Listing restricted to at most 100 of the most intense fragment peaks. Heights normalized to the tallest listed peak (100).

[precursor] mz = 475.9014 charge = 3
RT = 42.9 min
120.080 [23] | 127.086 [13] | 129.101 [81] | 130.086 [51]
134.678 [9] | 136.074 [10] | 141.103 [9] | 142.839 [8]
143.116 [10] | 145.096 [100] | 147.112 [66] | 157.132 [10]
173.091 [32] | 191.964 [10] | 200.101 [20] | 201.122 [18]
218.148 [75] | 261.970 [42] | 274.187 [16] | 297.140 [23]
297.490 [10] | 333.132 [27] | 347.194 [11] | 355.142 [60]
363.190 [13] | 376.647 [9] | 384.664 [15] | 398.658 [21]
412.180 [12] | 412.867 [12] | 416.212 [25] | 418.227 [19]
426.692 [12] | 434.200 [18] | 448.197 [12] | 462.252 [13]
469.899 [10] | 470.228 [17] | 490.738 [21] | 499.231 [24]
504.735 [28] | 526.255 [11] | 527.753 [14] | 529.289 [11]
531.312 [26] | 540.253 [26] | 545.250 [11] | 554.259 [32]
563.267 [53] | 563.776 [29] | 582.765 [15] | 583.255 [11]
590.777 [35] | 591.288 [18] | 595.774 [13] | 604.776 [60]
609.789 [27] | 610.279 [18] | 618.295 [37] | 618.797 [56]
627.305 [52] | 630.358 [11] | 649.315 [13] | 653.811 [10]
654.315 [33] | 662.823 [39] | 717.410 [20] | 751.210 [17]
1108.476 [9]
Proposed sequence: TAQAIADSVLAEAK, carrying a calcium ion in place of two protons (+37.947 Da) at an undetermined site 0.90
Matched peaks:
  145.096 a2
  129.101 y1-18
  218.148 y2
  147.112 y1
  618.797 y12-17^2
  563.267 y11^2
  627.305 y12^2
  130.086 y1-17
  662.823 y13^2
  618.295 y12-18^2
  654.315 y13-17^2
  173.091 b2
  531.312 y5
  200.101 int AQ
  717.410 y7
  418.227 y4
  201.122 y2-17
  470.228 parent-17^3
  527.753 y10^2
  426.692 y8-18^2
  347.194 y3
  469.899 parent-18^3
  653.811 y13-18^2

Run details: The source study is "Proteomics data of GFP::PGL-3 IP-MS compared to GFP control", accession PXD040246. The biological material was derived from Caenorhabditis elegans. The proteins were cleaved with trypsin. MS/MS on Orbitrap Exploris 480, fragmentation by HCD.